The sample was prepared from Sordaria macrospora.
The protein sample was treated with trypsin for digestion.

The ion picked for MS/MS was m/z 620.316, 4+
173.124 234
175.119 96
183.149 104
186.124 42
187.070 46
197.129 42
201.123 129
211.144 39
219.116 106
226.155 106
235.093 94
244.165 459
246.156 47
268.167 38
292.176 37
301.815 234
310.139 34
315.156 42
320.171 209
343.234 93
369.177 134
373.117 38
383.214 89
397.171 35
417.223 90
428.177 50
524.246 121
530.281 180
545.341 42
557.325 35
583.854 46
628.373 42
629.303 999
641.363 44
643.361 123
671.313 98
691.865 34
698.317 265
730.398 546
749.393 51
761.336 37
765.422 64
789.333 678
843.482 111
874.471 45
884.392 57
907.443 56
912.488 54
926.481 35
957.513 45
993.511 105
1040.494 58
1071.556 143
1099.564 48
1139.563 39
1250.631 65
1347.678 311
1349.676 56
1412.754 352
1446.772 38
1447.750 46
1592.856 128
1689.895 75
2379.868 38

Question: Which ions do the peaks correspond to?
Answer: y2-H2O = 226.155; y2 = 244.165; int PLG = 268.167; a2 = 292.176; int PPD = 310.139; b5^2 = 315.156; b2 = 320.171; y3 = 343.234; int PDC(cam) = 373.117; y7^2 = 383.214; b3 = 417.223; y5 = 557.325; b5 = 629.303; y12^2 = 691.865; a6 = 761.336; y7 = 765.422; b6 = 789.333; y8 = 912.488; y14 = 1592.856; y15 = 1689.895

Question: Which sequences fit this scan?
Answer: RYPPDC(cam)PPLGVQWFHAVDVPK
Reliability: almost certain

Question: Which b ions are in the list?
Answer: b2, b3, b5 and b6.

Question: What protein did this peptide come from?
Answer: DDHD domain-containing protein (SMACR_06163, A0A8S8ZV83), residues 72 to 92.

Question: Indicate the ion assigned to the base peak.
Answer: The m/z 629.303 peak is b5, meaning the first 5 residues (RYPPD), charge 1+.